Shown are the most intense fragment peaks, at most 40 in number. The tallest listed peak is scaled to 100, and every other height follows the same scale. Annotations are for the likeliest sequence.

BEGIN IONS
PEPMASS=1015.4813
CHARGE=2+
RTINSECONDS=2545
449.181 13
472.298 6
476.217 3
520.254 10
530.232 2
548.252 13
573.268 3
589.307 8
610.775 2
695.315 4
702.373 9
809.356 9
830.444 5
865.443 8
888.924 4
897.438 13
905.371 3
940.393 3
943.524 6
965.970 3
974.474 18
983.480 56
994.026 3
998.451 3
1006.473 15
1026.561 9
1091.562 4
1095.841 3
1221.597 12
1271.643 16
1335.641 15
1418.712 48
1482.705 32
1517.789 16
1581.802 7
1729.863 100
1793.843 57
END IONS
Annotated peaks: 449.181: b4, 476.217: y4, 520.254: a5, 530.232: b5-H2O, 548.252: b5, 573.268: internal PDVFN, 695.315: b6, 702.373: y6, 809.356: b7, 830.444: y7, 888.924: y15-NH3^2, 897.438: y15^2, 940.393: b8, 943.524: y8, 965.970: y16^2, 983.480: precursor-CH4SO^2, 1006.473: precursor-H2O^2, 1026.561: y9-CH4SO, 1221.597: y10, 1271.643: y11-CH4SO, 1335.641: y11, 1418.712: y12-CH4SO, 1482.705: y12, 1517.789: y13-CH4SO, 1581.802: y13, 1729.863: y15-CH4SO, 1793.843: y15
Plausible peptides:
* (fo)-AHPDVFNMM(ox)LQILEDGR | 85%
Mods: formylation on the N-terminus and oxidation on M9; Formula: C87H136N24O28S2; Theoretical neutral mass: 2028.9397 Da; Bonds covered: 11 of 16; Order taken from the database: P3-D4, E14-R17

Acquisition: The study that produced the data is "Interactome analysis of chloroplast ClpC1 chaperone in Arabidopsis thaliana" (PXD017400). In terms of species, the sample is from Arabidopsis thaliana. Recorded for this sample: material: rosette leaf, StrepTactin affinity eluate. Digestion of the proteins employed trypsin. These spectra were measured on Q Exactive.